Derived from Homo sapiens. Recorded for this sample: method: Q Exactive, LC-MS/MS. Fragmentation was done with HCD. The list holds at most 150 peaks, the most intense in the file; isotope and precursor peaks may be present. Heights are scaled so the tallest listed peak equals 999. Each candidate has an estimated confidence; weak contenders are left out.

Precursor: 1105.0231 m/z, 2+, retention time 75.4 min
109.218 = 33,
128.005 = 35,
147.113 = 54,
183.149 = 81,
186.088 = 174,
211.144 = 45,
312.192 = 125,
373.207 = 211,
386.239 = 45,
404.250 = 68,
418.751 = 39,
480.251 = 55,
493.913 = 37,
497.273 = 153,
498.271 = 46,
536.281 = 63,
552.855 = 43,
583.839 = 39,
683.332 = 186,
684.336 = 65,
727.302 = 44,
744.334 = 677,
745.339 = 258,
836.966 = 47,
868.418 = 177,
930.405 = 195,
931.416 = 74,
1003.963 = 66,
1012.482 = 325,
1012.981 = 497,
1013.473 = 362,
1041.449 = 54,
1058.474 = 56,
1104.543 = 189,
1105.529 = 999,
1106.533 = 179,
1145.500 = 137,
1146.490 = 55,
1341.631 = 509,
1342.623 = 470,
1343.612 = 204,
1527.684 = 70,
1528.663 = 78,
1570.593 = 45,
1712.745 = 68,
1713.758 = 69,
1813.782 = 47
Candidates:
#1 GQPLTGQGEPVSQWPC(cam)NPEK (prob. 99%)
Modifications: carbamidomethylation on C16
Formula: C95H145N27O32S
Error: +2.1 ppm
Matched intensity: 62%
Species: Homo sapiens
Precursor neutral mass: 2208.032 Da
Stretches of unproven order: G1-Q2, P3-T5, G6-Q7, G8-E9, P10-V11, P15-N17, P18-E19
Explained peaks: y1 at 147.11, internal-PL-CO at 183.15, b2 at 186.09, internal-PL at 211.14, internal-PLT at 312.19, y3 at 373.21, b5-NH3 at 480.25, b5 at 497.27, b6-H2O at 536.28, y6-NH3 at 727.30, y6 at 744.33, y6 iso1 at 745.34, b9 at 868.42, y7 at 930.41, y7 iso1 at 931.42, y18-NH3++ at 1003.96, y18++ at 1012.48, y18++ iso1 at 1012.98, y8-NH3 at 1041.45, y8 at 1058.47, y9 at 1145.50, y11 at 1341.63, y11 iso1 at 1342.62, y13 at 1527.68, y15 at 1712.75, y15 iso1 at 1713.76